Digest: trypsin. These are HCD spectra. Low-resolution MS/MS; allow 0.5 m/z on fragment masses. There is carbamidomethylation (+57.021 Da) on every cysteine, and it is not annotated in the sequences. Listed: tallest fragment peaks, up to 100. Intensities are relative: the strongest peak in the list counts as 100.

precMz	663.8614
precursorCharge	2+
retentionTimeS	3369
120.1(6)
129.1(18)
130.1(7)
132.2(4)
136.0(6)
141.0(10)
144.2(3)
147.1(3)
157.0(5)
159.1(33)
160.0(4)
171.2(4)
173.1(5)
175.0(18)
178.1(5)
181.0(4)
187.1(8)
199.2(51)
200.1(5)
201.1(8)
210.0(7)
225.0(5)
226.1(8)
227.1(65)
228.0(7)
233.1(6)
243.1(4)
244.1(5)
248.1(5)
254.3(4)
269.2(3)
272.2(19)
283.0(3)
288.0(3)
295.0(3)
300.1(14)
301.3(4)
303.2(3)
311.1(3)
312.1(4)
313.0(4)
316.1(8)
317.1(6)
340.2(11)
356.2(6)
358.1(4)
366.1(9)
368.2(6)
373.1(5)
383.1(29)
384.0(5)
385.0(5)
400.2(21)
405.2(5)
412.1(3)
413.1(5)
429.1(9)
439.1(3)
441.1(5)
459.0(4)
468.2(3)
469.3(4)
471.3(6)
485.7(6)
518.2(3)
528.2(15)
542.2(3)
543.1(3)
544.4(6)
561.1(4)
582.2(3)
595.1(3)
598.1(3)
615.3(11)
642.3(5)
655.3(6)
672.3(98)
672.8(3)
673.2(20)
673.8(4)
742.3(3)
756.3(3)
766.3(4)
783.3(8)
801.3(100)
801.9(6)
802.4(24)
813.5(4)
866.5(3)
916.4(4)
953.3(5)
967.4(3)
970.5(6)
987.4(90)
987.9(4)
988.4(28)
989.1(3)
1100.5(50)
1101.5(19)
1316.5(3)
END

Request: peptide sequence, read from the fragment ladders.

Precursor m/z 663.8614, charge 2+, neutral mass 1325.708 Da.

y ladder (C-terminus first), start = water + proton (19.018):
y1 175.0: +156.0 = R
y2 303.2: +128.2 = K/Q
y3 400.2: +97.0 = P
y4 471.3: +71.1 = A
y5 528.2: +56.9 = G
y6 615.3: +87.1 = S
y7 672.3: +57.0 = G
y8 801.3: +129.0 = E
y9 987.4: +186.1 = W
y10 1100.5: +113.1 = L/I
Interval from the last y ion to the full peptide (MH+): 226.2 = a mass that would fit E + P, or L/I + L/I

b series | from N-terminus | start H+ (1.007):
b2 227.1: +226.1 = a mass that would fit E + P, or L/I + L/I
b3 340.2: +113.1 = L/I

Reading, N- to C-terminus: {226.1}LWEGSGAP(K/Q)R (unresolved stretches are given as masses). I and L are not distinguished.

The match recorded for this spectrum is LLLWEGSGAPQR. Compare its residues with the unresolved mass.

LL weighs 226.168, for the gap of 226.1.
Peptide mass: 1325.709 Da (calculated).

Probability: 99%
Peak labels:
175.0	y1
303.2	y2
400.2	y3
471.3	y4
528.2	y5
615.3	y6
672.3	y7
801.3	y8
987.4	y9
1100.5	y10
227.1	b2
340.2	b3
383.1	y3-NH3
783.3	y8-H2O
970.5	y9-NH3
199.2	a2
159.1	imm(W)
384.0	y3-NH3 isotope
1101.5	y10 isotope